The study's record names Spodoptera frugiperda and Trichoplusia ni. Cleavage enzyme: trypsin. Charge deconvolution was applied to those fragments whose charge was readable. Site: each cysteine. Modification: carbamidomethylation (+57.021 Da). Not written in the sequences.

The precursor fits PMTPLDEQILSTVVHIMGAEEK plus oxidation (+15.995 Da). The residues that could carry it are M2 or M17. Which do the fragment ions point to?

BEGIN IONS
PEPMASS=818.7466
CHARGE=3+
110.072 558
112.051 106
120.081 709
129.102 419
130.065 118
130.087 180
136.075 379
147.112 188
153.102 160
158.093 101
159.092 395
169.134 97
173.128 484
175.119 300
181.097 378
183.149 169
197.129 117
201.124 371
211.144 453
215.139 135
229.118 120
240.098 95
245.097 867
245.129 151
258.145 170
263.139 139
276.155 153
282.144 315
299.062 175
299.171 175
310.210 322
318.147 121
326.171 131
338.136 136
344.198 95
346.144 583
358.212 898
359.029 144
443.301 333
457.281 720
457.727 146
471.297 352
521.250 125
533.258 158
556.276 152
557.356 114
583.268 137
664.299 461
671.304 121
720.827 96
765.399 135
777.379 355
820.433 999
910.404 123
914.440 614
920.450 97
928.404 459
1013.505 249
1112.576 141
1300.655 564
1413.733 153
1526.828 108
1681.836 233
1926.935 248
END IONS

The signal assigned to b_2 at 245.097, b_3 at 346.144 and y_8 at 914.440 is compatible with M2 and not with M17. The peptide is PM[+15.9949]TPLDEQILSTVVHIMGAEEK, with the modification on M2.

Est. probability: 95%
Fragment assignments:
110.072  immonium H
129.102  y_1-H2O
130.087  y_1-NH3
147.112  y_1
181.097  b_2-CH4SO
245.097  b_2
258.145  y_2-H2O
276.155  y_2
282.144  b_3-CH4SO
318.147  a_3
326.171  int PLD
346.144  b_3
457.727  y_8++
533.258  y_5
556.276  b_5
583.268  int PLDEQ
664.299  y_6
671.304  b_6
777.379  y_7
910.404  b_8-H2O
914.440  y_8
928.404  b_8
1013.505  y_9
1112.576  y_10
1300.655  y_12
1413.733  y_13
1526.828  y_14